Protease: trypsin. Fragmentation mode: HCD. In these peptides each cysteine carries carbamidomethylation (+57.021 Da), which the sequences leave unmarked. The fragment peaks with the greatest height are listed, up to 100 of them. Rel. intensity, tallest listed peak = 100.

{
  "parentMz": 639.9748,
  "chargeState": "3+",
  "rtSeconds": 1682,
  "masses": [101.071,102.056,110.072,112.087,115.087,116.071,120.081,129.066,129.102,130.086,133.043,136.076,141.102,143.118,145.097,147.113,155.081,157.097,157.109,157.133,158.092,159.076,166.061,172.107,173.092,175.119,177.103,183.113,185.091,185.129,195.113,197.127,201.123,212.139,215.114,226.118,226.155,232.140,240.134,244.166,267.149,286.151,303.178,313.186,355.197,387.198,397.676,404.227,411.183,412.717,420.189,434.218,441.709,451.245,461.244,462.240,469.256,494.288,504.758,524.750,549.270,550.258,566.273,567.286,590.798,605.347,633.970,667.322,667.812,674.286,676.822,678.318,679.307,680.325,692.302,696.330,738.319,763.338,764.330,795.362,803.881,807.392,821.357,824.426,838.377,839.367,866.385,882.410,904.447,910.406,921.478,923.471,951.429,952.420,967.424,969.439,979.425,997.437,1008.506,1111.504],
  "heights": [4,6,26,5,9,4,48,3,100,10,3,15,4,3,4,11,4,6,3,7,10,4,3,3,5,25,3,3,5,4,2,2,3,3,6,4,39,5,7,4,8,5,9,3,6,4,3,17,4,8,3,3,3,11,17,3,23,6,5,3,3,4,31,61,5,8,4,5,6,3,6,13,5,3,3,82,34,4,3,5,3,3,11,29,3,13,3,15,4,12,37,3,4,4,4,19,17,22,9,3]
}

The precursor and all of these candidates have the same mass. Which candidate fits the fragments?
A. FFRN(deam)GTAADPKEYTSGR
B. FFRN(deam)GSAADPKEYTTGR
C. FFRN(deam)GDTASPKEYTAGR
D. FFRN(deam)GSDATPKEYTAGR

Chosen: C (FFRN(deam)GDTASPKEYTAGR). Matched b and y ions by option: 5 for A, 6 for B, 21 for C and 14 for D.

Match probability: 0.99
Labelled peaks: 101.07 -> int AG-CO; 102.06 -> immonium E; 112.09 -> immonium R-NH3; 120.08 -> immonium F; 129.07 -> int AG; 136.08 -> immonium Y; 145.10 -> int TA-CO; 155.08 -> int TA-H2O; 157.10 -> int SP-CO; 157.11 -> y1-H2O; 158.09 -> y1-NH3; 159.08 -> int AS; 173.09 -> int TA; 175.12 -> y1; 185.09 -> int SP; 215.11 -> y2-NH3; 226.16 -> int PK; 232.14 -> y2; 267.15 -> a2; 286.15 -> y3-NH3; 303.18 -> y3; 313.19 -> int SPK; 355.20 -> int PKE; 387.20 -> y4-NH3; 404.23 -> y4; 411.18 -> b7-H2O^2; 412.72 -> y7^2; 420.19 -> b7^2; 434.22 -> b3-NH3; 451.25 -> b3; 461.24 -> y8^2; 504.76 -> y9^2; 550.26 -> y5-NH3; 566.27 -> b4; 567.29 -> y5; 590.80 -> y11^2; 633.97 -> parent-H2O^3; 676.82 -> y13^2; 678.32 -> y6-H2O; 679.31 -> y6-NH3; 696.33 -> y6; 738.32 -> b6; 803.88 -> y15-NH3^2; 807.39 -> y7-NH3; 821.36 -> b7-H2O; 824.43 -> y7; 839.37 -> b7; 882.41 -> a8; 904.45 -> y8-NH3; 910.41 -> b8; 921.48 -> y8; 969.44 -> a9; 979.43 -> b9-H2O; 997.44 -> b9; 1008.51 -> y9